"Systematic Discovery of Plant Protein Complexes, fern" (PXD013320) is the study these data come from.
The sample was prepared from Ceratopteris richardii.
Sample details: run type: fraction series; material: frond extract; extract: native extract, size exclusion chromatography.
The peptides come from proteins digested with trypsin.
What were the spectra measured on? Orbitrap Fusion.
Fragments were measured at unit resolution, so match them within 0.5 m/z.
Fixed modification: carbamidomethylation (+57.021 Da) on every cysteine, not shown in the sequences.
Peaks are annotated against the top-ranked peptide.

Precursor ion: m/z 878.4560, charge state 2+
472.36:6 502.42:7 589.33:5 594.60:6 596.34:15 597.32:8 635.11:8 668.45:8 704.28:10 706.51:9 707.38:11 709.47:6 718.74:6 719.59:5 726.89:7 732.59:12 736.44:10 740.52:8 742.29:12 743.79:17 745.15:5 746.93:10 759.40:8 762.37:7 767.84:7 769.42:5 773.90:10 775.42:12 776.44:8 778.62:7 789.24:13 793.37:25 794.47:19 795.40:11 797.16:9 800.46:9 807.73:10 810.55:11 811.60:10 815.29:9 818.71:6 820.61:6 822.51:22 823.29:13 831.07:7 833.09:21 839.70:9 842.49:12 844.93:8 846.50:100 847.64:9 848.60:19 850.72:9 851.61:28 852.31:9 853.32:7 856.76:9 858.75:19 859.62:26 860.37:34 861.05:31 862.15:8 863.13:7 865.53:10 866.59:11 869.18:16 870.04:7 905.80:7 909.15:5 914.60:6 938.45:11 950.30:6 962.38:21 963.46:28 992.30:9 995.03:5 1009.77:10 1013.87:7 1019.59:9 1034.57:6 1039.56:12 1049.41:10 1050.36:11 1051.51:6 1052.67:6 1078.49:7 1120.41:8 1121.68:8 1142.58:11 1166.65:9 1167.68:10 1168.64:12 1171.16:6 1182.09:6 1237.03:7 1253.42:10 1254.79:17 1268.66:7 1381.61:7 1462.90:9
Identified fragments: y6 704.28, y7 +A 775.42, y8 +Y 938.45, y9 +T 1039.56, y10 +E 1168.64, b9 1052.67, b11 +TD 1268.66, b12 +L 1381.61, b7-H2O 800.46, b8-H2O 963.46, b9-H2O 1034.57, y7 13C 776.44
Possible sequences:
#1 LVDFIETYATDLLDK (0.90)
Mods: none
Calculated mass: 1754.8978 Da
Precursor mass error: -0.2 ppm
Share of listed intensity explained: 11%
Cleavages seen: 7 of 14
Organism: Ceratopteris richardii
Precursor neutral mass: 1754.897 Da
Residues whose order the peaks leave open: L1-I5, T10-D11, L13-K15